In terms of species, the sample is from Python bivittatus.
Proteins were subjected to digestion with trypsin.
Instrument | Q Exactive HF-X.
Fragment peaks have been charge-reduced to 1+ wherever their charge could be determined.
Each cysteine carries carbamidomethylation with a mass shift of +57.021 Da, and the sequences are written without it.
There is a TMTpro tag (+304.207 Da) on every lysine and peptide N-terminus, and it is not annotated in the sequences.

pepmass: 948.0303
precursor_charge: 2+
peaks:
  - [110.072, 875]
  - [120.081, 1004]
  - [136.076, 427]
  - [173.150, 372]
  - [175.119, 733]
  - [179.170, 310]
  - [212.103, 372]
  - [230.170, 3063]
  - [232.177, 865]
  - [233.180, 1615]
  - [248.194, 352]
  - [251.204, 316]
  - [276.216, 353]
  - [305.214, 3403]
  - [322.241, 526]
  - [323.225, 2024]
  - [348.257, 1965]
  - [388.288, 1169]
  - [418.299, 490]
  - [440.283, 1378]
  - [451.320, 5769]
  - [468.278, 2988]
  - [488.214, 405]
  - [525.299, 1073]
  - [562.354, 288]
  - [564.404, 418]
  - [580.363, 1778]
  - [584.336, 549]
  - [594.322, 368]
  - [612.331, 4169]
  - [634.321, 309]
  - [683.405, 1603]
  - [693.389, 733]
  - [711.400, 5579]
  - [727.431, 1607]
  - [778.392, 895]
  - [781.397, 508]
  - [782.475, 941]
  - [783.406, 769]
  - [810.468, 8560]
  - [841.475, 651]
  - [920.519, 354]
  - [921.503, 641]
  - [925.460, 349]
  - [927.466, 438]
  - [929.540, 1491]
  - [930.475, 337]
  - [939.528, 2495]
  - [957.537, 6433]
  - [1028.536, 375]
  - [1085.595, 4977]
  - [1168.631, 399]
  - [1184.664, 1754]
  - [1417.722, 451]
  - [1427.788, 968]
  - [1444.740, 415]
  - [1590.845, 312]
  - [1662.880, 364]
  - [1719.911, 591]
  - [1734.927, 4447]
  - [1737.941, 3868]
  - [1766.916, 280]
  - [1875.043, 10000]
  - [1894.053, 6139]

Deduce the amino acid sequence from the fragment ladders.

The precursor ion at m/z 948.0303 carries charge 2+, so its neutral mass is 1894.046 Da.

Start at 19.018 (water plus a proton) and follow the y series from the C-terminus:
y1 451.320: +432.302 = K(+304.21)
y2 580.363: +129.043 = E
y3 727.431: +147.068 = F
y4 841.475: +114.044 = N
y6 1085.595: +244.120 = possibly F + P, or L/I + M
y7 1184.664: +99.069 = V
y? 1427.788: +243.124 = possibly R + S
Last y ion to whole peptide (MH+): 467.27 = Y with the terminal +304.21

b fragments, read from the N-terminus, starting with one proton (1.007):
b1 468.278: +467.271 = Y with the terminal +304.21
b2 525.299: +57.021 = G
b3 612.331: +87.032 = S
b4 711.400: +99.069 = V
b5 810.468: +99.068 = V
b6 957.537: +147.069 = F
b8 1168.631: +211.094 = possibly N + P
b10 1444.740: +276.109 = possibly E + F
Gap from the last b ion to MH+ - H2O: 432.30 = K(+304.21)

The complement of y 841.475 lies 97.05 from b 957.537: P

The spectrum matches YGSVVFPNFEK, whose calculated mass is 1894.049 Da.

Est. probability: 99%
Explained peaks:
ion	m/z
y1	451.320
y2	580.363
y3	727.431
y4	841.475
y6	1085.595
y7	1184.664
y10	1427.788
b1	468.278
b2	525.299
b3	612.331
b4	711.400
b5	810.468
b6	957.537
b8	1168.631
b10	1444.740
y2-H2O	562.354
y5-H2O	920.519
y5-NH3	921.503
b3-H2O	594.322
b4-H2O	693.389
a1	440.283
a3	584.336
a4	683.405
a5	782.475
a6	929.540
internal-PN	212.103
internal-PNFE	488.214
imm. F	120.081
imm. Y	136.076
intact tag	305.214